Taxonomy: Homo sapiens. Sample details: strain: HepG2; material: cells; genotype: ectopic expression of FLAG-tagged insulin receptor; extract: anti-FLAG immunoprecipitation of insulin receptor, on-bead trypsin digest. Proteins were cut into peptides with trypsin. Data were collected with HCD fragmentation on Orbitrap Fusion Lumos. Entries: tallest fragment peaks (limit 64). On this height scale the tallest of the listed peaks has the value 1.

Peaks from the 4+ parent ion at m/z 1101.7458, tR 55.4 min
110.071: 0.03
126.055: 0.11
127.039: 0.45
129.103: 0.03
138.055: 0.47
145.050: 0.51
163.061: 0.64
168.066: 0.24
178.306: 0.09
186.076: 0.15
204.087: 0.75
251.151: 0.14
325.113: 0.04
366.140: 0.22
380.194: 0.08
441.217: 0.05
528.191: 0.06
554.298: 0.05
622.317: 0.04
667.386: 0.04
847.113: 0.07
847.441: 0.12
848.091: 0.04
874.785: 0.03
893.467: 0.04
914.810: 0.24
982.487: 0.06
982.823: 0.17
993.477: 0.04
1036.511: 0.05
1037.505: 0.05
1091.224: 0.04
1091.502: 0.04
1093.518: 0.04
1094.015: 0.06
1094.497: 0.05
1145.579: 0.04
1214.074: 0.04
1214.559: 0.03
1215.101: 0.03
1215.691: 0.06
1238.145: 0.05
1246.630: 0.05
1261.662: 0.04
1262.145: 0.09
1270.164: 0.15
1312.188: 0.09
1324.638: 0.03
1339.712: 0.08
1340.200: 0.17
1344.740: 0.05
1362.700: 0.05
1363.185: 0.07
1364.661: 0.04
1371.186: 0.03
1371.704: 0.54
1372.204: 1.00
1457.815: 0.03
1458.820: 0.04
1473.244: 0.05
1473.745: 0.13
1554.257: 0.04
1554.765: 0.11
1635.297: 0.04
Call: LHELEN[Glycan:HexNAc2Hex9]C[Carbamidomethyl]SVIEGHLQILLM[Oxidation]FK
Confidence in the match: highly likely
PTMs: an N-glycan of composition HexNAc2Hex9 on N6, carbamidomethylation on C7 and oxidation on M19
Formula: C183H299N31O88S2
Precursor error: +5.1 ppm
Backbone bonds with an ion: 9 of 20
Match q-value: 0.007
From protein: Insulin receptor (INSR, P06213)
Measured neutral mass: 4402.954 Da
Matched peaks:
1372.204: Y1++ 13C
204.087: HexNAc
1371.704: Y1++
138.055: HexNAc fragment
168.066: HexNAc-2H2O
914.810: Y1+++
366.140: HexHexNAc
982.823: Y2+++ 13C
1270.164: Y0++
186.076: HexNAc-H2O
251.151: b2
1473.745: Y2++ 13C
847.441: Y0+++ 13C
1554.765: Y3++ 13C
380.194: b3
847.113: Y0+++
982.487: Y2+++
1215.691: y10
528.191: Hex2HexNAc
1473.244: Y2++
441.217: y3
1344.740: y11
554.298: y4
1036.511: Y3+++
622.317: b5
1554.257: Y3++
1635.297: Y4++
667.386: y5
893.467: y15-H2O++
1458.820: y12 13C
129.103: y1-H2O
1457.815: y12
110.071: immonium H
1324.638: b11